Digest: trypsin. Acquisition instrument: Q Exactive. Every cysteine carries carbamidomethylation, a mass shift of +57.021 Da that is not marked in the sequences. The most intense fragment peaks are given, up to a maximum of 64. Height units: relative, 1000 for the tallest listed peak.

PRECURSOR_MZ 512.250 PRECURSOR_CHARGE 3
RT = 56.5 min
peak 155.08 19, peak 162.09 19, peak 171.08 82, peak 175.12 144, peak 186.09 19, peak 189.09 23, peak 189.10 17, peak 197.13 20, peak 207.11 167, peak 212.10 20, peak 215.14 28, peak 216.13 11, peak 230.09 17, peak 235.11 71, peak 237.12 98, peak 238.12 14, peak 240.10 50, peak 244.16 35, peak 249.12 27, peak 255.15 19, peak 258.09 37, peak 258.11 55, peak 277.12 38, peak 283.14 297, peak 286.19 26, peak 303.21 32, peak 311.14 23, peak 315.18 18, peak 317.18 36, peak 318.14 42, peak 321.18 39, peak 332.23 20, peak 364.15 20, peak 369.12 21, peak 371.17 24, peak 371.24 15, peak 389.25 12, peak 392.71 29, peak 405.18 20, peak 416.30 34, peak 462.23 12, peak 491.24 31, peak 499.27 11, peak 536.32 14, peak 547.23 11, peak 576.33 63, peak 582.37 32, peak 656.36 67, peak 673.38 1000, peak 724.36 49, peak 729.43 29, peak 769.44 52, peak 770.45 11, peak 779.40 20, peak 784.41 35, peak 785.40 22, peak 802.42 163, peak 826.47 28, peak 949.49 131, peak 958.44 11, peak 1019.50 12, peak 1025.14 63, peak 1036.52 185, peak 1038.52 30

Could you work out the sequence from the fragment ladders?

Neutral mass 1533.728 Da (precursor m/z 512.250, 3+).

From a start of water plus a proton (19.018), the y ions read from the C-terminal end:
y1 175.12: +156.10 = R
y2 303.21: +128.09 = K
y3 416.30: +113.09 = L/I
y4 576.33: +160.03 = C(+57.02)
y5 673.38: +97.05 = P
y6 802.42: +129.04 = E
y7 949.49: +147.07 = F
y8 1036.52: +87.03 = S
From the last y ion up to MH+: 498.22 = a gap, left open

These steps get as far as [gap 498.22]SFEPCLKR, leaving the gaps open. L = Leu or Ile.

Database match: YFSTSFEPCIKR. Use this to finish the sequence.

- YFST: calculated 498.211, observed 498.22
Calculated mass 1533.729 Da; observed 1533.728 Da.

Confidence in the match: 0.99
Marked peaks: ST-H2O internal at 171.08, y1 at 175.12, ST internal at 189.09, FS-CO internal at 207.11, PC-CO internal at 230.09, FS internal at 235.11, FE-CO internal at 249.12, PC internal at 258.09, FE internal at 277.12, a2 at 283.14, y2-NH3 at 286.19, y2 at 303.21, b2 at 311.14, SFE internal at 364.15, PCI internal at 371.17, y6-H2O(2+) at 392.71, y3 at 416.30, PCIK internal at 499.27, y4 at 576.33, y5-NH3 at 656.36, y5 at 673.38, y6-H2O at 784.41, y6-NH3 at 785.40, y6 at 802.42, y7 at 949.49, y8-NH3 at 1019.50, y8 at 1036.52